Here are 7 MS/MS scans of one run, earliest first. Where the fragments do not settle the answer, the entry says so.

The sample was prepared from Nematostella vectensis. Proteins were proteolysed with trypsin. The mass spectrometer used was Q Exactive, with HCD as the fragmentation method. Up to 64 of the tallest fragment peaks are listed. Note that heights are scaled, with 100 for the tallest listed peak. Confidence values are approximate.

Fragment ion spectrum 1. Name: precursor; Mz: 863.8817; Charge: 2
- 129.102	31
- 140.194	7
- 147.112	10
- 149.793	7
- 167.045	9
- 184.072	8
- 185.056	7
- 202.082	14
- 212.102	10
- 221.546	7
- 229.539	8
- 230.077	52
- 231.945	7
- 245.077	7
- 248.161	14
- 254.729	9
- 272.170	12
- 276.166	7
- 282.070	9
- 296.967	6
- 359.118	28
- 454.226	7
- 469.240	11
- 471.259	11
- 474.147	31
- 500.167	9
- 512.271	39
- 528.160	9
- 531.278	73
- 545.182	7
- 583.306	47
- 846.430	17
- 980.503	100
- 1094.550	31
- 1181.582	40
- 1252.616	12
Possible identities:
* NDEDASNPNSVATYTK at M+1 (prob. 99%)
Molecular formula: C70H108N20O31
Backbone bonds with an ion: 10 of 15
Neutral mass: 1725.749 Da (M+1 peak)
Peak labels: {"129.102": "y1-H2O", "147.112": "y1", "202.082": "a2", "212.102": "int. NP", "230.077": "b2", "245.077": "int. DE", "248.161": "y2", "359.118": "b3", "469.240": "int. PNSVA", "474.147": "b4", "512.271": "y4", "528.160": "b5-NH3", "545.182": "b5", "583.306": "y5", "980.503": "y9", "1094.550": "y10", "1181.582": "y11", "1252.616": "y12"}

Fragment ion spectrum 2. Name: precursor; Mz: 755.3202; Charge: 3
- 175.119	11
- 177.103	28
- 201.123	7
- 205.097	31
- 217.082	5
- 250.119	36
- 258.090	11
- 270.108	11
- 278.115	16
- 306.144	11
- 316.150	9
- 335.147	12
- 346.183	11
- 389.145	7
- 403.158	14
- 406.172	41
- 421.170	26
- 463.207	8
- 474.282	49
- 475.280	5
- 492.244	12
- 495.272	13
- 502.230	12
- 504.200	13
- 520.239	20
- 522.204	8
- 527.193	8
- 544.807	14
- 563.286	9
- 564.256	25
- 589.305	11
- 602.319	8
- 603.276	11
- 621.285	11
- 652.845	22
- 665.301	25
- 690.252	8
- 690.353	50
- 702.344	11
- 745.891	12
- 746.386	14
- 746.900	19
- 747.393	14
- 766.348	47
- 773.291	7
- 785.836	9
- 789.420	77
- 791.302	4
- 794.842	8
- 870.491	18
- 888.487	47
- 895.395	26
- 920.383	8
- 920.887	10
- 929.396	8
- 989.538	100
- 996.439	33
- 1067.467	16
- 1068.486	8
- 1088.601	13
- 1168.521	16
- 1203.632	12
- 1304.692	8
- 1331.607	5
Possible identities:
* NYQPGDPC(+57.02)YTATETTTQC(+57.02)R at M+1 (prob. 99%)
Molecular formula: C92H139N27O36S2
Backbone bonds with an ion: 14 of 18
Neutral mass: 2262.939 Da (M+1 peak)
Peak labels: {"175.119": "y1", "250.119": "a2", "270.108": "int. PGD", "278.115": "b2", "335.147": "y2", "389.145": "b3-NH3", "406.172": "b3", "463.207": "y3", "522.204": "int. PC(+57.02)YT", "527.193": "int. PGDPC(+57.02)", "564.256": "y4", "665.301": "y5", "690.252": "int. PGDPC(+57.02)Y", "766.348": "y6", "785.836": "y13-H2O++", "794.842": "y13++", "895.395": "y7", "920.383": "y16-H2O++", "920.887": "y16-NH3++", "929.396": "y16++", "996.439": "y8", "1067.467": "y9", "1168.521": "y10", "1331.607": "y11"}

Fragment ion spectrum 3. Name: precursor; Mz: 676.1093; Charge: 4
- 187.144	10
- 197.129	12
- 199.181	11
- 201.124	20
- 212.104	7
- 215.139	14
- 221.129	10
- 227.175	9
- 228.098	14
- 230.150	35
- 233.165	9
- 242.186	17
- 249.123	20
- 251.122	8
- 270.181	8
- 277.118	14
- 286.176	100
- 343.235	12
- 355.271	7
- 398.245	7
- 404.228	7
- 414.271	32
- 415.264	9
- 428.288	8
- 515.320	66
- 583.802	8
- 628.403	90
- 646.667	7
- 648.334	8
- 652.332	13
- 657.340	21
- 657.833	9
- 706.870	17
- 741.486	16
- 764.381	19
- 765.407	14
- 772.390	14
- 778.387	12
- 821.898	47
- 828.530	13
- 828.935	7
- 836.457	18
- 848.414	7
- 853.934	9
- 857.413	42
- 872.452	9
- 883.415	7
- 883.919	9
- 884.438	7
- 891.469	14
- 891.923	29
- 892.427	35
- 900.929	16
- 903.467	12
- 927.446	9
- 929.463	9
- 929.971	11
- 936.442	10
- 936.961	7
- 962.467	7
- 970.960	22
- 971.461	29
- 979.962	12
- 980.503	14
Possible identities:
* LKLTNGDTHWFVDDASASLLTKPGL at M+2 (prob. 99%)
Molecular formula: C122H191N31O38
Backbone bonds with an ion: 16 of 24
Neutral mass: 2700.408 Da (M+2 peak)
Peak labels: {"187.144": "int. LT-CO", "197.129": "int. LT-H2O", "199.181": "int. LL-CO", "201.124": "int. SL", "215.139": "int. LT", "227.175": "int. LL", "230.150": "int. TK", "242.186": "b2", "286.176": "y3", "343.235": "int. KLT", "355.271": "b3", "414.271": "y4", "515.320": "y5", "583.802": "b10++", "628.403": "y6", "648.334": "b11-H2O++", "657.340": "b11++", "706.870": "b12++", "741.486": "y7", "764.381": "b13++", "821.898": "b14++", "848.414": "b15-H2O++", "857.413": "b15++", "891.923": "b16-H2O++", "892.427": "b16-NH3++", "900.929": "b16++", "927.446": "b17-H2O++", "936.442": "b17++", "970.960": "b18-H2O++", "971.461": "b18-NH3++", "979.962": "b18++", "980.503": "b9"}

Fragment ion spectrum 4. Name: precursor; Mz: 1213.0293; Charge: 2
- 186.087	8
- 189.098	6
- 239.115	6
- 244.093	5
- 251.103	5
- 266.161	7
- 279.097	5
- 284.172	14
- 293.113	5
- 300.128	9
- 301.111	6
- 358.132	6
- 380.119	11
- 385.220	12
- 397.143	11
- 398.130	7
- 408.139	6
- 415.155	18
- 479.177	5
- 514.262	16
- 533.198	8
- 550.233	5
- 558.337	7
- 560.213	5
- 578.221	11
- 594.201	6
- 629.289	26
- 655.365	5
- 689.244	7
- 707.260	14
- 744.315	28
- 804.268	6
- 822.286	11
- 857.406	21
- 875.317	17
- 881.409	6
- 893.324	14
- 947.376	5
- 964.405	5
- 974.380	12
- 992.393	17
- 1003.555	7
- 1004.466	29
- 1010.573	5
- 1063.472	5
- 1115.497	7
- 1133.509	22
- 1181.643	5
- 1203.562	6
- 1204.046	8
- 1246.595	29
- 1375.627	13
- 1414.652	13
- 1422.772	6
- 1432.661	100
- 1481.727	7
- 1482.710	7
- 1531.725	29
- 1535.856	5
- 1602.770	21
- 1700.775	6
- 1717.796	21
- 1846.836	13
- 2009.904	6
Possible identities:
* GGGQDYEDAVGELEFLDDETHK at M+1 (prob. 99%)
Molecular formula: C103H150N26O42
Backbone bonds with an ion: 17 of 21
Neutral mass: 2424.044 Da (M+1 peak)
Peak labels: {"186.087": "int. GQ", "239.115": "int. TH", "244.093": "int. QD", "251.103": "int. DY-CO", "266.161": "y2-H2O", "279.097": "int. DY", "284.172": "y2", "293.113": "int. YE", "300.128": "b4", "385.220": "y3", "397.143": "b5-H2O", "398.130": "b5-NH3", "408.139": "int. DYE", "415.155": "b5", "479.177": "int. YEDA", "514.262": "y4", "560.213": "b6-H2O", "578.221": "b6", "629.289": "y5", "689.244": "b7-H2O", "707.260": "b7", "744.315": "y6", "822.286": "b8", "857.406": "y7", "875.317": "b9-H2O", "893.324": "b9", "964.405": "a10", "974.380": "b10-H2O", "992.393": "b10", "1004.466": "y8", "1115.497": "y9-H2O", "1133.509": "y9", "1246.595": "y10", "1375.627": "y11", "1414.652": "y12-H2O", "1432.661": "y12", "1531.725": "y13", "1602.770": "y14", "1700.775": "y15-NH3", "1717.796": "y15", "1846.836": "y16", "2009.904": "y17"}

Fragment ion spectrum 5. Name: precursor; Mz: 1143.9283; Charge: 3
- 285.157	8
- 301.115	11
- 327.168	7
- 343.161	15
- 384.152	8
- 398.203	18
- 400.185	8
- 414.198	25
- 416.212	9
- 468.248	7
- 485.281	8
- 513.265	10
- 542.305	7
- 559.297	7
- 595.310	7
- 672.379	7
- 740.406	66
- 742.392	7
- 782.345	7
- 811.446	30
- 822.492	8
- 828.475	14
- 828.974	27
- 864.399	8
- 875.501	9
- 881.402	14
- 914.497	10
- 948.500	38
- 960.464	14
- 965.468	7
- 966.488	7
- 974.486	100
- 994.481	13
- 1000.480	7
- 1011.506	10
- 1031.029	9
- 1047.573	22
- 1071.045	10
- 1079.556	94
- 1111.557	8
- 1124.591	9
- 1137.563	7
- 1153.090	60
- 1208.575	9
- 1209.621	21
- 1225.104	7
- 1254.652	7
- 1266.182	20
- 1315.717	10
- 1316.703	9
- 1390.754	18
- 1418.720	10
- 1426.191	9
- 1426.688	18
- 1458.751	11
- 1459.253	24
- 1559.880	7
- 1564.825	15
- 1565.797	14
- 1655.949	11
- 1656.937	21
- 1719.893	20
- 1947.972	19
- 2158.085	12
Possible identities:
* LDNAVGNDVLLFPLPGNDSSPFVVHAPTGPVNR at M+1 (prob. 99%)
Molecular formula: C154H238N42O47
Backbone bonds with an ion: 18 of 32
Neutral mass: 3428.763 Da (M+1 peak)
Peak labels: {"285.157": "int. NAV", "301.115": "int. DNA", "327.168": "int. APTG", "343.161": "b3", "384.152": "int. PGND", "400.185": "int. DNAV", "414.198": "b4", "468.248": "y4-NH3", "485.281": "y4", "513.265": "b5", "542.305": "y5", "740.406": "y7", "782.345": "b8-NH3", "811.446": "y8", "881.402": "b9-NH3", "948.500": "y9", "965.468": "y19-H2O++", "974.486": "y19++", "994.481": "b10-NH3", "1011.506": "b10", "1031.029": "y20++", "1047.573": "y10", "1071.045": "y21-NH3++", "1079.556": "y21++", "1124.591": "b11", "1153.090": "y22++", "1209.621": "y23++", "1254.652": "b12-NH3", "1266.182": "y24++", "1315.717": "y25++", "1390.754": "y13", "1458.751": "y28++", "1459.253": "y28++ 13C", "1564.825": "y15", "1947.972": "y19", "2158.085": "y21"}

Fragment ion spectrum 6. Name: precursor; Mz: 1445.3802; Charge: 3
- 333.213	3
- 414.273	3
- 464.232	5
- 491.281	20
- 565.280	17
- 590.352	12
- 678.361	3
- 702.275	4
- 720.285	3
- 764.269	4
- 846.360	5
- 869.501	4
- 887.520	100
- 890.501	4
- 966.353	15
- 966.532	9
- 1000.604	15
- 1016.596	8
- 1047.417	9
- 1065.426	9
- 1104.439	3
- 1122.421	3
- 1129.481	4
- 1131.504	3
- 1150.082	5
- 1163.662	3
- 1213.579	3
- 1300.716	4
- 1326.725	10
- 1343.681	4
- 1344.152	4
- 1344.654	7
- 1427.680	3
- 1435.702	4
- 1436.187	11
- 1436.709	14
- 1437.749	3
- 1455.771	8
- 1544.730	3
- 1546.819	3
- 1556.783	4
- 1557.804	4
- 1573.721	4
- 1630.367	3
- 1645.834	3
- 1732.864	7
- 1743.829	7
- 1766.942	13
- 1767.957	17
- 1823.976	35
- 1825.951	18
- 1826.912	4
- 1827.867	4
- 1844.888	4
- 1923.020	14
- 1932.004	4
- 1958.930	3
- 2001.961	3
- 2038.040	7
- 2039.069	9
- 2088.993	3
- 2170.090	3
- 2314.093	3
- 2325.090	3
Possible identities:
* YEDTVTHPDAPFSLGITLENLSAQSTDENWIPSIVGTSVK at M+2 (prob. 85%)
Molecular formula: C192H295N47O67
Backbone bonds with an ion: 15 of 39
Neutral mass: 4333.119 Da (M+2 peak)
Peak labels: {"333.213": "y3", "491.281": "y5", "590.352": "y6", "846.360": "b7", "869.501": "y9-H2O", "887.520": "y9", "1000.604": "y10", "1129.481": "b10", "1300.716": "y12", "1344.152": "b25++", "1344.654": "b25++ 13C", "1573.721": "b14", "1645.834": "y15", "1732.864": "y16", "1743.829": "b16", "1844.888": "b17", "1932.004": "y18", "2001.961": "y19-NH3", "2314.093": "b21"}

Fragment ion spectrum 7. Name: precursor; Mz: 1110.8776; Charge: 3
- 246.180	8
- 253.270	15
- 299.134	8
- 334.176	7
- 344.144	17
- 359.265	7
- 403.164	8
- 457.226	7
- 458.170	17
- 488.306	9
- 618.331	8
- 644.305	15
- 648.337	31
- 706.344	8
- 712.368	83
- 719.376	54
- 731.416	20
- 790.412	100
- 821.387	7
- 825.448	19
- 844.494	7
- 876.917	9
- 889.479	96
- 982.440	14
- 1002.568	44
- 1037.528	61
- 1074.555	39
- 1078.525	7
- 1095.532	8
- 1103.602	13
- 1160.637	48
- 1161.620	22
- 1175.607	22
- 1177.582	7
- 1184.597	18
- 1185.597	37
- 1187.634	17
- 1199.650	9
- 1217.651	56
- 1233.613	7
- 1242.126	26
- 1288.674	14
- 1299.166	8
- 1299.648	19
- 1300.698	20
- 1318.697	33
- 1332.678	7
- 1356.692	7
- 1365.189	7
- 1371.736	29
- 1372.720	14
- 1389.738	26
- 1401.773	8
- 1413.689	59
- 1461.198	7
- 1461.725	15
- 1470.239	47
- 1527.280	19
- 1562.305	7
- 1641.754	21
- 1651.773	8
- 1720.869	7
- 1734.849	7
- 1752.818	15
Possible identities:
* SVFLDGFGPLQIGGVSNPNMDFPDIPYTGFK at M+1 (prob. 50%)
Neutral mass: 3329.611 Da (M+1 peak)
Peak labels: {"334.176": "b3", "712.368": "y6", "821.387": "y14++", "825.448": "y7", "1037.528": "y9", "1184.597": "y10", "1185.597": "y10 13C", "1641.754": "y14"}